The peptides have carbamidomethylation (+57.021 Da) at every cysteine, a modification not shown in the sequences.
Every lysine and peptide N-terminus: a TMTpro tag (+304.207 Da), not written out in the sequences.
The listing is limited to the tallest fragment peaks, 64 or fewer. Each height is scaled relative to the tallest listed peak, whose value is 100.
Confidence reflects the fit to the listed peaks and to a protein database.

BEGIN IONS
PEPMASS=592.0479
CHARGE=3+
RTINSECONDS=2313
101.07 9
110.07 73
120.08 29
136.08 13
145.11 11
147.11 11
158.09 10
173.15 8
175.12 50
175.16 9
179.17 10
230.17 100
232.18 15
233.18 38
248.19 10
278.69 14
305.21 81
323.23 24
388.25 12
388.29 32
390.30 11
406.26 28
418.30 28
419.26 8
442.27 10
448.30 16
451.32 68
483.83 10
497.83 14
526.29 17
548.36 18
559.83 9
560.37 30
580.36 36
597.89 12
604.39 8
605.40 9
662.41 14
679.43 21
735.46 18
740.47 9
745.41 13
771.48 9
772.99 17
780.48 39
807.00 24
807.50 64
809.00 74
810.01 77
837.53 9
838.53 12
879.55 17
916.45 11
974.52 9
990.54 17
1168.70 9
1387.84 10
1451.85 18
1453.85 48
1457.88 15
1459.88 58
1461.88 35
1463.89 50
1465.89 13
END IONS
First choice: TGKVTVEK
Probability: 0.99
Modified residues: only the fixed ones; Theoretical neutral mass: 1773.1182 Da; Bonds covered: 6 of 7; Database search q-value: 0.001; Observed mass: 1773.122 Da
Peak identities: {"cleaved tag": 305.21, "b1": 406.26, "b3^2+": 448.30, "y1": 451.32, "b4^2+": 497.83, "b5^2+": 548.36, "y2": 580.36, "b6^2+": 597.89, "b7^2+": 662.41, "y3": 679.43, "y4": 780.48, "y5": 879.55}

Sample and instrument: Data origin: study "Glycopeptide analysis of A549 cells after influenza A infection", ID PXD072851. Digestion of the proteins employed trypsin. Peptides were fragmented with HCD.